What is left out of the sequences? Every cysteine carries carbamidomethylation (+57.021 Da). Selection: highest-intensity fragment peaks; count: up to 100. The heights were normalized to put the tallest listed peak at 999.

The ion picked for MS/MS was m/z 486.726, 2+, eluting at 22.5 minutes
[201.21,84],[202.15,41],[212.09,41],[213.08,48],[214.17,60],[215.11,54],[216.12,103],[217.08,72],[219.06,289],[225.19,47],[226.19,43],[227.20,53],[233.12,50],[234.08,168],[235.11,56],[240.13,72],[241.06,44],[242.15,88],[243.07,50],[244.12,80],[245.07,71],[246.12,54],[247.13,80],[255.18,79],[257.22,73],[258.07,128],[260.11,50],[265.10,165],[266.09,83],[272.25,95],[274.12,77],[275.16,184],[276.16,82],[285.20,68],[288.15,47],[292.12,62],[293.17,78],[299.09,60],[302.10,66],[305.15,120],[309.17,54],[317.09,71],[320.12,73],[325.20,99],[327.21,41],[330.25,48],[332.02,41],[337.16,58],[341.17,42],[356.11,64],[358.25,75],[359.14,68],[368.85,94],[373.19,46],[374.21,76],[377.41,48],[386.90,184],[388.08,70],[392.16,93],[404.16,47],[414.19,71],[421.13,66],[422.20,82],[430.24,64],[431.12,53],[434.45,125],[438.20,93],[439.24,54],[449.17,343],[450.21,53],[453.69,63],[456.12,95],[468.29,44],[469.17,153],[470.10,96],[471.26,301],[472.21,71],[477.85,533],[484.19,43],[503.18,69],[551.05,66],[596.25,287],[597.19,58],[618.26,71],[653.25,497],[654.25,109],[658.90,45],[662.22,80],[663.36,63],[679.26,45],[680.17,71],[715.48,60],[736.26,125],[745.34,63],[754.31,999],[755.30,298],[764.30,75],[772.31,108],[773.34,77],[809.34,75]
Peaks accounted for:
y_2-H2O or y_5-H2O^2	216.12
b_2	219.06
y_2	234.08
y_3-NH3	288.15
a_3	292.12
b_3-H2O	302.10
y_3	305.15
b_3	320.12
y_4	392.16
y_5	449.17
y_5 M+1	450.21
p-H2O^2	477.85
y_6	596.25
y_6 M+1	597.19
y_7	653.25
y_7 M+1	654.25
y_8	754.31
y_8 M+1	755.30
Possible peptides:
  SMTGFGSASK (99%)
Modifications: none
Theoretical neutral mass: 971.4382 Da
Share of listed intensity explained: 40%
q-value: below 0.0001
Measured neutral mass: 971.437 Da
Residues whose order the peaks leave open: S1-M2, S9-K10

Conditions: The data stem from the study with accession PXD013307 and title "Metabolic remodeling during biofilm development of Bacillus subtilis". The sample under study is from Bacillus subtilis subsp. subtilis NCIB 3610 = ATCC 6051 = DSM 10. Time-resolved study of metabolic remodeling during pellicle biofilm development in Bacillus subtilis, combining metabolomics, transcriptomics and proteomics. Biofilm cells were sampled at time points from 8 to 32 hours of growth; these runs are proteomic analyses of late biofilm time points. The proteins had been digested by trypsin. The fragments were produced by HCD. Fragment masses are of low resolution, good to about 0.5 m/z.